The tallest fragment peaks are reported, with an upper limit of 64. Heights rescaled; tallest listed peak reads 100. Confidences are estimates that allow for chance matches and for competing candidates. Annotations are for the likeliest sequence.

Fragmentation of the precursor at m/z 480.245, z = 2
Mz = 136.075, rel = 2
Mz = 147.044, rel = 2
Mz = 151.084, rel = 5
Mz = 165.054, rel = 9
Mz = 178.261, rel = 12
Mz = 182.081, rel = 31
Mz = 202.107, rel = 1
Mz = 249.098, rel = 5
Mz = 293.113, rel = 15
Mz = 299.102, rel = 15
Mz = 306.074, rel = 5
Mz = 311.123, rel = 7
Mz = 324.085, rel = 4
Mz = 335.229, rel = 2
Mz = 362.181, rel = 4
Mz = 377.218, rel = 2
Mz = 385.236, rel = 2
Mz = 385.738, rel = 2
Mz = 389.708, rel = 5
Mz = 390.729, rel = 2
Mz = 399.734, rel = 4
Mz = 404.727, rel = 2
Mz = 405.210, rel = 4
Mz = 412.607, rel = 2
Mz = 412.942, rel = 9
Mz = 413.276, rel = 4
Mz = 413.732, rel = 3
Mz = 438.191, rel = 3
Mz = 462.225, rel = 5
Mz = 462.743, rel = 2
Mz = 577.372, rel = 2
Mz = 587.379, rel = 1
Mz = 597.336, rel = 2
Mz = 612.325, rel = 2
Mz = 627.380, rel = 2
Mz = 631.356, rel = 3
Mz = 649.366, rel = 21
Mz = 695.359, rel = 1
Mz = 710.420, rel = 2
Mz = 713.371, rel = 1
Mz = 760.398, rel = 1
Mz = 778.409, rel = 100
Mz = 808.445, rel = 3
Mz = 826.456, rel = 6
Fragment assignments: 778.409 is b7, 182.081 is y1, 649.366 is b6, 293.113 is y2-H2O, 311.123 is y2, 389.708 is b7++, 631.356 is b6-H2O, 136.075 is immonium Y, 760.398 is b7-H2O
Best hit: HPITSIEY, strong
Modifications: none | Matched intensity: 59% | Protein: Protein unc-13 homolog D (UNC13D, Q70J99) | Protein positions: 373-380 | Order taken from the database: H1-I6

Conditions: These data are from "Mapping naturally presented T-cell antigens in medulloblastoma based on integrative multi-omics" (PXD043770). The sample originates from Homo sapiens. Sample conditions: material: brain tumor tissue; clinical group: medulloblastoma; extract: HLA class I immunoprecipitation (W6/32). The peptides under study were measured in the absence of a protease digestion step. The peptide ions were fragmented by CID; the mass spectrometer was Orbitrap Fusion Lumos.